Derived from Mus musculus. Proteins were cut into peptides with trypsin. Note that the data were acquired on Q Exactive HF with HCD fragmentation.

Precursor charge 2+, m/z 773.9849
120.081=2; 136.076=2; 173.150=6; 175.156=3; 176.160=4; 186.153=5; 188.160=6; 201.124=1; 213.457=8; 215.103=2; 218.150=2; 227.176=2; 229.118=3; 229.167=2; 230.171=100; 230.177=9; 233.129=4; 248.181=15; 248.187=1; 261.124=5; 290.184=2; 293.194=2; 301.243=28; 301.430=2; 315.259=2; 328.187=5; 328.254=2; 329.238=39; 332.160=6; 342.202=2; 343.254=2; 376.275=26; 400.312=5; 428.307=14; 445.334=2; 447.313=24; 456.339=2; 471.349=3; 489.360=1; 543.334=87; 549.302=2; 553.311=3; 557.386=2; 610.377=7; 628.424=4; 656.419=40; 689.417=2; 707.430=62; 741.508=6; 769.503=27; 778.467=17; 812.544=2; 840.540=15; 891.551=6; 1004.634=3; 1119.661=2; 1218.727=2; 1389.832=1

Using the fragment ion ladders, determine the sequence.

Precursor neutral mass is 1545.955 Da (m/z 773.9849, charge state 2+).

y ladder, read from the C-terminal end, beginning with water plus a proton (19.018):
y1 376.275: +357.257 = K(+229.16)
y2 447.313: +71.038 = A
y3 610.377: +163.064 = Y
y4 707.430: +97.053 = P
y5 778.467: +71.037 = A
y6 891.551: +113.084 = L/I
y7 1004.634: +113.083 = L/I
y8 1119.661: +115.027 = D
y9 1218.727: +99.066 = V
What remains between the final y ion and the whole peptide (MH+)? 328.24 = V with the terminal +229.16

Series: b; read from: N-terminus; start: a proton (1.007):
b1 329.238: +328.231 = V with the terminal +229.16
b2 428.307: +99.069 = V
b3 543.334: +115.027 = D
b4 656.419: +113.085 = L/I
b5 769.503: +113.084 = L/I
b6 840.540: +71.037 = A

matched_peptide = (+229.16)-VVDLLAPYAK(+229.16); calculated_mass = 1545.954 Da. Telling L from I takes more than these masses.

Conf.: 99%
Annotation: 376.275 [y1], 447.313 [y2], 610.377 [y3], 707.430 [y4], 778.467 [y5], 891.551 [y6], 1004.634 [y7], 1119.661 [y8], 1218.727 [y9], 329.238 [b1], 428.307 [b2], 543.334 [b3], 656.419 [b4], 769.503 [b5], 840.540 [b6], 689.417 [y4-H2O], 301.243 [a1], 400.312 [a2], 628.424 [a4], 741.508 [a5], 812.544 [a6], 201.124 [int(DL-CO)], 215.103 [int(VD)], 227.176 [int(LL)], 229.118 [int(DL)], 233.129 [int(PY-CO)], 261.124 [int(PY)], 328.187 [int(VDL)], 332.160 [int(APY)], 342.202 [int(DLL)], 136.076 [imm(Y)], 230.171 [intact tag]